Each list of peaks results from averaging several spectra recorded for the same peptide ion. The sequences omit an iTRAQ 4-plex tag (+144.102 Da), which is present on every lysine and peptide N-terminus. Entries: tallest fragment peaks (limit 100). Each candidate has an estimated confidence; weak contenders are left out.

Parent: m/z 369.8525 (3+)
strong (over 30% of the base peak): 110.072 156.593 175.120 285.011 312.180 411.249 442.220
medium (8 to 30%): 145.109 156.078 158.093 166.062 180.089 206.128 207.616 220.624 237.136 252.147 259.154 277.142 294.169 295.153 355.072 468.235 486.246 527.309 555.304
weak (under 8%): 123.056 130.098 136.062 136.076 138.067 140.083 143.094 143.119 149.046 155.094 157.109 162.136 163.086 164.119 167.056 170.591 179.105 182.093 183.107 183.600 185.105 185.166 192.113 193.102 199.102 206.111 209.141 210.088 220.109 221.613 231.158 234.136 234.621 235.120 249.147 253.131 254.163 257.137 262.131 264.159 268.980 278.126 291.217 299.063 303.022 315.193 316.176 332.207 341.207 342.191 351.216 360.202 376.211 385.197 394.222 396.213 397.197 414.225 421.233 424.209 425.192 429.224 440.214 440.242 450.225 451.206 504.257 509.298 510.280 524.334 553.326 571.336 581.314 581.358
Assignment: NTS(+79.97)GLVHR - 95%
Identified fragments:
110.072,imm. H
145.109,tag ion
156.593,y(2)^2
157.109,y(1)-18
158.093,y(1)-17
175.120,y(1)
206.128,y(3)^2
209.141,internal VH-28
231.158,a(1)
237.136,internal VH
259.154,b(1)
294.169,y(2)-18
295.153,y(2)-17
312.180,y(2)
332.207,a(2)
342.191,b(2)-18
360.202,b(2)
394.222,y(3)-17
411.249,y(3)
429.224,b(3)-98
486.246,b(4)-98
524.334,y(4)
581.358,y(5)

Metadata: Organism(s): Plasmodium falciparum. Fragment ions were generated by HCD.